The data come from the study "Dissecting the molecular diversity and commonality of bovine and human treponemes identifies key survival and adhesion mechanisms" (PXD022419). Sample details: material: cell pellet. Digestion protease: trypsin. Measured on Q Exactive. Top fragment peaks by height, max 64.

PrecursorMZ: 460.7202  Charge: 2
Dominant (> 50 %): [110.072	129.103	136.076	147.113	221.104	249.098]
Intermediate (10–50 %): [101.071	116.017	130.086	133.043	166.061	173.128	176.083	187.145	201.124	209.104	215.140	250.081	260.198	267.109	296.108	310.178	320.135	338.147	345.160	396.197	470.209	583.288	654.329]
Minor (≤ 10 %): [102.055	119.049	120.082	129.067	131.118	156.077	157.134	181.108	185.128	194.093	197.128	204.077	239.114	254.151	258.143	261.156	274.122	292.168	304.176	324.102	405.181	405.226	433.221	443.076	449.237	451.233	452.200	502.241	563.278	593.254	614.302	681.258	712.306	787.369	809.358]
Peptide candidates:
1. EHALC[Carbamidomethyl]YK	99%
Elemental formula: C40H61N11O12S
Explained intensity: 69%
Bond coverage: 6 of 6
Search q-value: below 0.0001
From protein: Phosphoribosylamine--glycine ligase (purD, A0A0B7GZP3)
Stretches of unproven order: none
Assignments:
y1-H2O	129.10
b2-H2O	249.10
Imm-H	110.07
Imm-Y	136.08
y1	147.11
y1-NH3	130.09
b3-H2O	320.14
Imm-C(cam)	133.04
y3	470.21
y5	654.33
b2	267.11
y2	310.18
internal ALC[Carbamidomethyl]	345.16
internal C[Carbamidomethyl]Y-CO	296.11
b3	338.15
y6++	396.20
y4	583.29
internal HA	209.10
b4-H2O	433.22
internal AL-CO	157.13
a1	102.06
internal LC[Carbamidomethyl]	274.12
a2	239.11
internal AL	185.13
y2-H2O	292.17
b4	451.23
internal C[Carbamidomethyl]Y	324.10
internal HA-CO	181.11
b5-H2O	593.25
prec-NH3++	452.20